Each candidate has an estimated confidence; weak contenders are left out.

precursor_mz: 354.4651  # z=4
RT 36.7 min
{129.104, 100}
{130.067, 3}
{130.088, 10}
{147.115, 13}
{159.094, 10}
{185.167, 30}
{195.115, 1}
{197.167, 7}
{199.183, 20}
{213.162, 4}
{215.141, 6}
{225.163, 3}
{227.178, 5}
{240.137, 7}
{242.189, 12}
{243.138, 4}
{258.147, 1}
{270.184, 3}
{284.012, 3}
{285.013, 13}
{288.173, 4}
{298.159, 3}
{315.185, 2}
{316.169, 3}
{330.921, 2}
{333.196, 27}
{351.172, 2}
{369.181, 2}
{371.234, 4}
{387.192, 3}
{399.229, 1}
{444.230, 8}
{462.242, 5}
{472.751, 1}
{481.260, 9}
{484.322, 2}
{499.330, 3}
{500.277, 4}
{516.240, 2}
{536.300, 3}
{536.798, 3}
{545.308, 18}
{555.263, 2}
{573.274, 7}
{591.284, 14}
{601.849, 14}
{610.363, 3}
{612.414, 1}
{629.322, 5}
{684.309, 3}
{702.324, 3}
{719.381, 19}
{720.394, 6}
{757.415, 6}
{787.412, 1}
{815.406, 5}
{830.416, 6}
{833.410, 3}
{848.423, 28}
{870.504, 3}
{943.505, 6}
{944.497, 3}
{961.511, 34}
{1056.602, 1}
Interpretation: VILKIEKEEWK (confidence 99%)
Modifications: none; Monoisotopic mass: 1413.8232 Da; Precursor error: +5.7 ppm; Matched intensity: 83%; Organism: Homo sapiens; Observed mass: 1413.831 Da
Peak assignments: 129.104 -> y1-18; 130.088 -> y1-17; 147.115 -> y1; 159.094 -> W immonium; 185.167 -> a2; 199.183 -> internal-IL-28; 213.162 -> b2; 215.141 -> internal-IE-28; 227.178 -> internal-IL; 240.137 -> internal-EK-18; 242.189 -> internal-LK; 243.138 -> internal-IE; 258.147 -> internal-EK; 315.185 -> y2-18; 316.169 -> y2-17; 333.196 -> y2; 369.181 -> internal-EKE-18; 371.234 -> internal-KIE; 387.192 -> internal-EKE; 444.230 -> y3-18; 462.242 -> y3; 481.260 -> y7^2; 484.322 -> internal-LKIE; 499.330 -> internal-KIEK; 500.277 -> internal-IEKE; 516.240 -> internal-EKEE; 536.300 -> y8-18^2; 536.798 -> y8-17^2; 545.308 -> y8^2; 573.274 -> y4-18; 591.284 -> y4; 601.849 -> y9^2; 719.381 -> y5; 830.416 -> y6-18; 848.423 -> y6; 943.505 -> y7-18; 961.511 -> y7

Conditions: The specimen is from Homo sapiens. The digesting enzyme was trypsin. Fragmentation used: HCD.